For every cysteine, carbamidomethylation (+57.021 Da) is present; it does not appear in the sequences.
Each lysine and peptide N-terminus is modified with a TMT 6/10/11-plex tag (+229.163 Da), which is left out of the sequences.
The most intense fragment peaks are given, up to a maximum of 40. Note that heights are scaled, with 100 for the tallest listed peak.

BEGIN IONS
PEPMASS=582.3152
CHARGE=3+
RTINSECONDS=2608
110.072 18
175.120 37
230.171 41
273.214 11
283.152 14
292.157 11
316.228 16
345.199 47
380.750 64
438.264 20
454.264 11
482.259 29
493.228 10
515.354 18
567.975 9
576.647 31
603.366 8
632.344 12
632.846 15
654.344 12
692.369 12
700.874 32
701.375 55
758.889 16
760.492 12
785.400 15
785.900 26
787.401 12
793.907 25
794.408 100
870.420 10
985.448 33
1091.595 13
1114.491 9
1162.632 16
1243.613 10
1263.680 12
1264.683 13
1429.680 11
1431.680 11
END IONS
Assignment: DHTASEDEVKR - 0.99
Formula: C67[13C]8H123N19[15N]2O26 | Theoretical neutral mass: 1743.9157 Da | Precursor mass error: +4.6 ppm | Bonds covered: 8 of 10 | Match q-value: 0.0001 | Protein: Ribosome-recycling factor (frr, B8FRG2) | Observed mass: 1743.924 Da | Stretches of unproven order: S5-E6, V9-K10
Fragment annotation:
mz,ion
175.120,y1
316.228,y3²⁺
760.492,y4
380.750,y4²⁺
438.264,y5²⁺
1091.595,y7
1162.632,y8
1263.680,y9
632.344,y9²⁺
700.874,y10²⁺
345.199,b1
482.259,b2
292.157,b3²⁺
654.344,b4
870.420,b6
985.448,b7
493.228,b7²⁺
1114.491,b8
515.354,y2-NH3
283.152,b3-H2O²⁺
454.264,a2
110.072,immonium H
230.171,cleaved tag
632.846,y9²⁺ M+1
701.375,y10²⁺ M+1
1264.683,y9 M+1

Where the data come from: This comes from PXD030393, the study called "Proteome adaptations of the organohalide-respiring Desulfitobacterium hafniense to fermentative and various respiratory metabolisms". The sample under study is from Desulfitobacterium hafniense DCB-2. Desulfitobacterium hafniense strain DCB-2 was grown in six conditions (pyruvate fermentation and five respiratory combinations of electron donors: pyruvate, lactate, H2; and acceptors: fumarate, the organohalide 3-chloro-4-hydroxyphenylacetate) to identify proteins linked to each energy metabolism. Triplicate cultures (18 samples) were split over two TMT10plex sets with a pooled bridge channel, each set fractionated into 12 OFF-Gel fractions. The sample: strain: DCB-2; material: cells; extract: OFF-Gel peptide fraction; fraction: 01. The digest was prepared with trypsin. Instrument: Orbitrap Fusion Lumos, HCD.